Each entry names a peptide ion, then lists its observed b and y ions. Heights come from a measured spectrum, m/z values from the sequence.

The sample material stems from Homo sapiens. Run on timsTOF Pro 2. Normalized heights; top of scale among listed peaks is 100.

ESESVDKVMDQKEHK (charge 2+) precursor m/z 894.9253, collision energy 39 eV
284.172 = 100 "y2"
433.157 = 19 "b4"
541.309 = 10 "y4"
647.252 = 20 "b6"
669.368 = 59 "y5"
784.395 = 10 "y6"
874.415 = 23 "b8"
915.435 = 31 "y7"
1014.504 = 16 "y8"
1120.483 = 44 "b10"
1142.599 = 35 "y9"
1505.679 = 34 "b13"

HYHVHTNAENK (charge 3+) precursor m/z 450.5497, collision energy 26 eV
288.143 = 14 "y5++"
301.130 = 68 "b2"
337.662 = 39 "b5++"
388.185 = 81 "b6++"
438.188 = 87 "b3"
445.207 = 83 "b7++"
456.730 = 62 "y8++"
461.235 = 19 "y4"
480.725 = 33 "b8++"
537.257 = 100 "b4"
575.278 = 68 "y5"
674.316 = 84 "b5"
676.326 = 80 "y6"
813.385 = 48 "y7"
889.406 = 30 "b7"
960.443 = 30 "b8"

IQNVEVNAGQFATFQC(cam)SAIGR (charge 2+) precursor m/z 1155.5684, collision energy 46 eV
356.193 = 100 "b3"
663.324 = 11 "y6"
868.452 = 11 "b8"
1039.499 = 21 "y9"
1257.604 = 46 "y11"
1271.638 = 23 "b12"
1442.685 = 26 "y13"
1519.754 = 26 "b14"
1627.765 = 24 "y15"

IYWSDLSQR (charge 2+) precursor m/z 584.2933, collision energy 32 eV
303.178 = 67 "y2"
390.210 = 51 "y3"
503.294 = 74 "y4"
550.266 = 11 "b4"
618.321 = 35 "y5"
665.293 = 45 "b5"
705.353 = 88 "y6"
891.432 = 100 "y7"
1054.495 = 24 "y8"

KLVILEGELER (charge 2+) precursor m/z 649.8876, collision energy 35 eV
242.186 = 13 "b2"
304.162 = 7 "y2"
341.255 = 55 "b3"
417.246 = 12 "y3"
454.339 = 36 "b4"
546.288 = 8 "y4"
567.423 = 22 "b5"
603.310 = 100 "y5"
696.465 = 20 "b6"
732.352 = 66 "y6"
845.436 = 79 "y7"
882.529 = 8 "b8"
958.520 = 75 "y8"
995.614 = 21 "b9"
1057.589 = 81 "y9"
1124.656 = 12 "b10"
1170.673 = 31 "y10"

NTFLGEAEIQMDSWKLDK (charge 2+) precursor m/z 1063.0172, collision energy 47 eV
363.166 = 87 "b3"
476.250 = 43 "b4"
662.314 = 23 "b6"
975.478 = 72 "b9"
1263.640 = 96 "y10"
1463.720 = 21 "y12"
1649.784 = 100 "y14"

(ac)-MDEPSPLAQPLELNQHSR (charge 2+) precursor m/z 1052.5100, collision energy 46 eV
289.085 = 98 "b2"
399.210 = 100 "y3"
418.128 = 78 "b3"
641.311 = 16 "y5"
754.395 = 66 "y6"
812.349 = 34 "b7"
883.387 = 33 "b8"
883.438 = 86 "y7"
996.522 = 59 "y8"
1093.575 = 44 "y9"
1221.633 = 50 "y10"
1292.671 = 33 "y11"
1502.807 = 62 "y13"

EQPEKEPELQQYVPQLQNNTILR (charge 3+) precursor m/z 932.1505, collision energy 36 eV
258.108 = 35 "b2"
484.222 = 24 "b8++"
502.335 = 24 "y4"
598.841 = 100 "y10++"
604.793 = 12 "b10++"
616.378 = 30 "y5"
648.375 = 23 "y11++"
668.823 = 5 "b11++"
730.421 = 5 "y6"
741.341 = 28 "b6"
750.354 = 23 "b12++"
799.888 = 24 "b13++"
857.965 = 19 "y14++"
858.479 = 17 "y7"
912.444 = 5 "b15++"
967.437 = 5 "b8"
968.986 = 19 "b16++"
971.563 = 11 "y8"
1080.521 = 5 "b9"
1099.622 = 7 "y9"
1147.058 = 4 "b19++"
1196.675 = 81 "y10"
1208.579 = 23 "b10"
1220.645 = 5 "y20++"
1269.172 = 5 "y21++"
1295.743 = 5 "y11"
1310.666 = 14 "b22++"
1336.638 = 10 "b11"
1458.806 = 5 "y12"
1586.865 = 11 "y13"
1598.770 = 14 "b13"